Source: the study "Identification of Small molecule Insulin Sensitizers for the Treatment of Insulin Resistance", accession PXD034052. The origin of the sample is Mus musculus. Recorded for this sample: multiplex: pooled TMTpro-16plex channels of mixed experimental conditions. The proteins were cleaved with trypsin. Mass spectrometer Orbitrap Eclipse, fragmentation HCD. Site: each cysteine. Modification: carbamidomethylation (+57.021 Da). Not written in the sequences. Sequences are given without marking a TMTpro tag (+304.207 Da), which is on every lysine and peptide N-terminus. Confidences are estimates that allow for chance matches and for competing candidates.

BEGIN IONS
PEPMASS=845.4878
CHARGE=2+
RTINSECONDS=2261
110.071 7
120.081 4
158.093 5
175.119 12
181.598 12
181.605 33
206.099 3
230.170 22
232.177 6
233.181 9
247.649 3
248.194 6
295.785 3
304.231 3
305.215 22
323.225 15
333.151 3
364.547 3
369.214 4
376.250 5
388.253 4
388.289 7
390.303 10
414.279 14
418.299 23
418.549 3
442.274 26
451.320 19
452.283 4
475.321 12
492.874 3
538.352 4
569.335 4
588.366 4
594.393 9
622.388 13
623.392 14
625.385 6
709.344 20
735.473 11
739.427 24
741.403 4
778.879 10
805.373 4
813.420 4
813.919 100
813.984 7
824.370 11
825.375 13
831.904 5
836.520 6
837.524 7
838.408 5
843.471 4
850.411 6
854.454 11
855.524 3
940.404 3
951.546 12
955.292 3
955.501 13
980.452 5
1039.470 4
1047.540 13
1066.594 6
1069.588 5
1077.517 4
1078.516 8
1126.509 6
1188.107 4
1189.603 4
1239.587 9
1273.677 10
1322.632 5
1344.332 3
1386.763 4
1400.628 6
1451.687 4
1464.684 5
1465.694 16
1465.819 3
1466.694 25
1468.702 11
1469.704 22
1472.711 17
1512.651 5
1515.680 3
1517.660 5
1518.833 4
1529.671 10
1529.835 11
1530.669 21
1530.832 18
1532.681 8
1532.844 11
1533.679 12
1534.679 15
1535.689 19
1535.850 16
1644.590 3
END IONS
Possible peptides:
1. LGFITN(deam)NSSK, confident
Theoretical neutral mass: 1688.9594 Da | Precursor error: +1.0 ppm | Explained intensity: 20% | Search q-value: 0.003 | Source protein: Glycerol-3-phosphate phosphatase (Pgp, Q8CHP8) | Organism: Mus musculus | Stretches of unproven order: none
Marked peaks: {"120.081": "F immonium", "305.215": "intact tag", "390.303": "a1", "418.299": "b1", "451.320": "y1", "475.321": "b2", "538.352": "y2", "594.393": "a3", "622.388": "b3", "625.385": "y3", "735.473": "b4", "739.427": "y4", "836.520": "b5", "854.454": "y5", "951.546": "b6", "955.501": "y6"}